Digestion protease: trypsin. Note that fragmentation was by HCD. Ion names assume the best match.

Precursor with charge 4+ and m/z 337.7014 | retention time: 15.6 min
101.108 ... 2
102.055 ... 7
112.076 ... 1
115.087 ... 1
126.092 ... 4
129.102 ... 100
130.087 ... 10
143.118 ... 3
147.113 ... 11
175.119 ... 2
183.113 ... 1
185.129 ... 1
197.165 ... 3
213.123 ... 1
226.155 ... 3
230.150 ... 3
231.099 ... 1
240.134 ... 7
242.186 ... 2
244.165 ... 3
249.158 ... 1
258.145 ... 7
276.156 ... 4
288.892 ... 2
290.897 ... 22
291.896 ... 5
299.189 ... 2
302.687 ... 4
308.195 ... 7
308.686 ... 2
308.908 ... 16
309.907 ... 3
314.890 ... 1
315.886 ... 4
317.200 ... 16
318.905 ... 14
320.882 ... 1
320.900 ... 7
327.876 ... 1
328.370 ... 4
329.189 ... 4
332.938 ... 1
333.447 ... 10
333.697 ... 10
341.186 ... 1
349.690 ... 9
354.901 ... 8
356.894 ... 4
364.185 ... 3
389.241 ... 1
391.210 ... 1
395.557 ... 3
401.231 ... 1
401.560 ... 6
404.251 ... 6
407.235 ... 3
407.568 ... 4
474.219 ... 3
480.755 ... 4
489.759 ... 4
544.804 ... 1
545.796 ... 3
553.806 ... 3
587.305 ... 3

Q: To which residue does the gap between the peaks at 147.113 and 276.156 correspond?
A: A residue mass of 129.043, that of glutamate (E), matches the observed gap of 129.043.

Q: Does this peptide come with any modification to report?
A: No modification to report.

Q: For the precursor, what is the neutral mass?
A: The m/z less the proton mass (1.00728), all multiplied by 4, is 1346.776 Da.

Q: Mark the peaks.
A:
101.108  a1
102.055  immonium E
129.102  y1-H2O
130.087  y1-NH3
147.113  y1
242.186  b2
258.145  y2-H2O
276.156  y2
308.195  y5-H2O 2+
308.686  y5-NH3 2+
317.200  y5 2+
333.447  parent-NH3 4+
333.697  parent-NH3 4+ M+1
349.690  b6-NH3 2+
401.231  b10 3+
404.251  y3
407.235  y10 3+
407.568  y10 3+ M+1
474.219  internal KTED
480.755  y8-H2O 2+
489.759  y8 2+
544.804  y9-H2O 2+
553.806  y9 2+

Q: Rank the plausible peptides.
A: KIKTEDTKKEK (confidence 99%)

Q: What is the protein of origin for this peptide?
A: DNA topoisomerase 1 (TOP1, P11387), residues 151 to 161.